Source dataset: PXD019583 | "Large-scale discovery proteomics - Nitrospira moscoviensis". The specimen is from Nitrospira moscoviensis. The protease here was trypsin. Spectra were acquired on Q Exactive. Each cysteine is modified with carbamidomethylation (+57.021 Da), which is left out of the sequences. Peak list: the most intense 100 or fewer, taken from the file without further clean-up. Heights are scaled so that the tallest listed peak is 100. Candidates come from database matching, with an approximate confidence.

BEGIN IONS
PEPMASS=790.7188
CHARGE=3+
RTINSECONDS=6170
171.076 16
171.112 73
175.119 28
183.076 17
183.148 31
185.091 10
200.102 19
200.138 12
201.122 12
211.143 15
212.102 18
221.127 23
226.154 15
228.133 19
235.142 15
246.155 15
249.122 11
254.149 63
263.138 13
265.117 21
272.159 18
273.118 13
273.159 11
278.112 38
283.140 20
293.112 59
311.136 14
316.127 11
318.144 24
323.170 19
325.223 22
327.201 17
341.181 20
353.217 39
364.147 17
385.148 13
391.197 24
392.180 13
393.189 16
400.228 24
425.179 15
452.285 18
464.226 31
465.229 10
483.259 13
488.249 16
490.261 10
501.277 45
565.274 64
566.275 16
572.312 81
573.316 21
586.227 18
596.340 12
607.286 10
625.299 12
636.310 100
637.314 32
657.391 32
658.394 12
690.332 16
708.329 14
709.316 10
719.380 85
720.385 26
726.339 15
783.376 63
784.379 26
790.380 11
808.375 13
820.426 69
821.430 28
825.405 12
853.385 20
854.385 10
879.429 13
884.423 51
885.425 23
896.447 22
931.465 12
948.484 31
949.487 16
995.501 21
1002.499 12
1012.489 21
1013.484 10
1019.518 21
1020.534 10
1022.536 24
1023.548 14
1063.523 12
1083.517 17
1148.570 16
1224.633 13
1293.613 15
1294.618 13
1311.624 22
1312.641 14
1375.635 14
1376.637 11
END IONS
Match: AVTSFYNLVYEAQTFATAM(+15.99)AR
P(correct): 99%
Modified residues: oxidation on M19
Elemental formula: C107H160N26O33S
Calculated mass: 2369.1362 Da
Precursor error: -0.7 ppm
Explained intensity: 56%
Bonds covered: 13 of 20
Organism: Nitrospira moscoviensis
Peak labels: 175.119 -> y(1), 246.155 -> y(2), 393.189 -> y(3), 464.226 -> y(4), 565.274 -> y(5), 283.140 -> y(5) 2+, 636.310 -> y(6), 884.423 -> y(8), 1012.489 -> y(9), 1083.517 -> y(10), 1375.635 -> y(12), 171.112 -> b(2), 272.159 -> b(3), 896.447 -> b(8), 400.228 -> y(4)-CH4SO, 501.277 -> y(5)-CH4SO, 572.312 -> y(6)-CH4SO, 719.380 -> y(7)-CH4SO, 820.426 -> y(8)-CH4SO, 948.484 -> y(9)-CH4SO, 1019.518 -> y(10)-CH4SO, 1148.570 -> y(11)-CH4SO, 1311.624 -> y(12)-CH4SO, 254.149 -> b(3)-H2O, 341.181 -> b(4)-H2O, 488.249 -> b(5)-H2O, 879.429 -> b(8)-NH3, 327.201 -> int. NLV, 364.147 -> int. YEA, 391.197 -> int. YNL, 392.180 -> int. VYE, 425.179 -> int. FYN, 490.261 -> int. YNLV, 465.229 -> y(4) 13C, 566.275 -> y(5) 13C, 573.316 -> y(6)-CH4SO 13C, 637.314 -> y(6) 13C, 720.385 -> y(7)-CH4SO 13C, 821.430 -> y(8)-CH4SO 13C, 885.425 -> y(8) 13C, 949.487 -> y(9)-CH4SO 13C, 1013.484 -> y(9) 13C, 1376.637 -> y(12) 13C
Looks chimeric with: GPIPMDGANPIWESVPGVVVPLSGQLITTPMHPNISVK/5 at m/z 790.42, with 657.391 -> y(6), 853.385 -> b(9), 1022.536 -> y(9), 1063.523 -> b(11), 1224.633 -> y(11)